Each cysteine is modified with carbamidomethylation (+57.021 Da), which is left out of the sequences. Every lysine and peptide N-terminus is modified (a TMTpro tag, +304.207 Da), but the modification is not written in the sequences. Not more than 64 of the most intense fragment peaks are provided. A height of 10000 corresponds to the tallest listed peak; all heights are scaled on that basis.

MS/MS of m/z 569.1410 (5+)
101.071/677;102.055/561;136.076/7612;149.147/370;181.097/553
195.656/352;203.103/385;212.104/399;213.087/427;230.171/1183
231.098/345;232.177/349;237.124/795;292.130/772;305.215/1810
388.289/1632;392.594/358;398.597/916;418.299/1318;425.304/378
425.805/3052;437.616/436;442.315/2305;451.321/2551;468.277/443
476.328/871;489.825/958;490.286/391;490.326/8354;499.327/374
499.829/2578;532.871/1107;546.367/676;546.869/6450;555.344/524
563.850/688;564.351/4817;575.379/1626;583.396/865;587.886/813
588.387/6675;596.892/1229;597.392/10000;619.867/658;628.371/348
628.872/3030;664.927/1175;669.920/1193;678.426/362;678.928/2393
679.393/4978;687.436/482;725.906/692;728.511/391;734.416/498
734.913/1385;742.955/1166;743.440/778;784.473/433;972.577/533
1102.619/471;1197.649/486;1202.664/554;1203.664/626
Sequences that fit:
  IKELTYQTEEDKK, very strong, 99%
Calculated mass: 2840.6642 Da | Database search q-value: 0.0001 | Precursor neutral mass: 2840.669 Da | Residues whose order the peaks leave open: none
Assigned peaks:
mz,ion
101.07,immonium Q
102.06,immonium E
136.08,immonium Y
203.10,TE-CO internal
213.09,TE-H2O internal
231.10,TE internal
292.13,YQ internal
305.22,cleaved tag
418.30,b1+
425.81,b2++
442.32,y2++
451.32,y1+
490.33,b3++
499.83,y3++
546.87,b4++
555.34,y4-H2O++
564.35,y4++
588.39,b5-H2O++
597.39,b5++
619.87,y5-H2O++
628.87,y5++
669.92,b6-H2O++
678.93,b6++
679.39,y6++
734.42,y7-H2O++
734.91,y7-NH3++
742.96,b7++
784.47,b8-H2O++

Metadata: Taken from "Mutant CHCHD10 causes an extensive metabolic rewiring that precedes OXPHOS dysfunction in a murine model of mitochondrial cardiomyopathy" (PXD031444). The sample material stems from Mus musculus. Sample conditions: material: heart. Proteolysis was carried out with trypsin. Instrument = Orbitrap Fusion Lumos; fragmentation = HCD.